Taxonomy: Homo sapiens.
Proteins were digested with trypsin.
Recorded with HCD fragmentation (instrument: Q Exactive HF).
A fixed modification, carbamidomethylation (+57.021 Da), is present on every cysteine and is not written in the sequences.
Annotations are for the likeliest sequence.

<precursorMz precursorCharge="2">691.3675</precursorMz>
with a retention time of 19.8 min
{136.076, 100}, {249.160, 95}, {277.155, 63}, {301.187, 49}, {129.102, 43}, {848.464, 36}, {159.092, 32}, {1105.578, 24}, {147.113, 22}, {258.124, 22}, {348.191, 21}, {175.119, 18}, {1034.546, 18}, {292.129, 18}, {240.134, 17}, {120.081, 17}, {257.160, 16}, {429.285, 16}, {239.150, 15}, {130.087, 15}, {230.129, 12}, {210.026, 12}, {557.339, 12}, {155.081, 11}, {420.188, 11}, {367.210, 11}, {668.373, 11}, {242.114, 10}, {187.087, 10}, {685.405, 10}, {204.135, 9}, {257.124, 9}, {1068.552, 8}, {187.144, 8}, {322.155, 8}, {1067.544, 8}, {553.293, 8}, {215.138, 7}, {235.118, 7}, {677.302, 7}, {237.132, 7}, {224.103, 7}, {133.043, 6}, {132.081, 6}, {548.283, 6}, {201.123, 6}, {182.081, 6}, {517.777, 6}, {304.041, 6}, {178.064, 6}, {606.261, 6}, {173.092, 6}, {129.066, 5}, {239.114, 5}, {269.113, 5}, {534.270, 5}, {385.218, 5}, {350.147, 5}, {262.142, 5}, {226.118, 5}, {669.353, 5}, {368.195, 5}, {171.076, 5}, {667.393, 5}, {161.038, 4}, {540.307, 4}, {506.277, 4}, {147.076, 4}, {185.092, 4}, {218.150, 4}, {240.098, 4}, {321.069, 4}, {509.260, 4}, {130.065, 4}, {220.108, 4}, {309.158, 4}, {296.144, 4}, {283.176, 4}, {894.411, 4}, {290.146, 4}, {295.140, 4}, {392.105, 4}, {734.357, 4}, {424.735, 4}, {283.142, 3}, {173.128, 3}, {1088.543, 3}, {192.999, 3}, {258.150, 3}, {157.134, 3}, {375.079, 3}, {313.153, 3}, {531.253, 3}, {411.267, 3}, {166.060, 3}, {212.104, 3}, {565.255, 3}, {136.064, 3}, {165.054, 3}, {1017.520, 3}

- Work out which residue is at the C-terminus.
  Lysine, i.e. K.

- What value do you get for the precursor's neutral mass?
  Taking the proton mass 1.00728 off the m/z and then multiplying by 2 gives 1380.720 Da.

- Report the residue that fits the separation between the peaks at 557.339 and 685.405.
  Delta = 128.066; match: glutamine (Q) (residue mass 128.059).

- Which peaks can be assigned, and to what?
  147.113	y1+ +K
204.135	y2+ +G
301.187	y3+ +P
429.285	y4+ +K
557.339	y5+ +Q
685.405	y6+ +Q
848.464	y7+ +Y
424.735	y7++
1034.546	y8+ +W
517.777	y8++
1105.578	y9+ +A
553.293	y9++
277.155	b2+ +YL
348.191	b3+ +A
534.270	b4+ +W
129.102	y1-H2O+
130.087	y1-NH3+
283.176	y3-H2O+
668.373	y6-NH3+
1017.520	y8-NH3+
509.260	y8-NH3++
1088.543	y9-NH3+
249.160	a2+
506.277	a4+
155.081	internal PG
230.129	internal AW-CO
257.124	internal QQ
257.160	internal QK
258.124	internal AW
292.129	internal YQ
322.155	internal WY-CO
350.147	internal WY
385.218	internal QQK
420.188	internal YQQ
548.283	internal YQQK
136.076	imm. Y
159.092	imm. W

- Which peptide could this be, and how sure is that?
  - YLAWYQQKPGK | confident

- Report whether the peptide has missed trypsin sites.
  None.

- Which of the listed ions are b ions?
  b2, b3 and b4.

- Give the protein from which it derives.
  Immunoglobulin kappa variable 1D-8 (IGKV1D-8, A0A087WSZ0), residues 54 to 64; the same sequence is also encoded elsewhere (other genes: 3).

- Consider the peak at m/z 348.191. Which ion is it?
  The peak at m/z 348.191 is assigned to b3+, which represents the first 3 residues (YLA), charge 1+.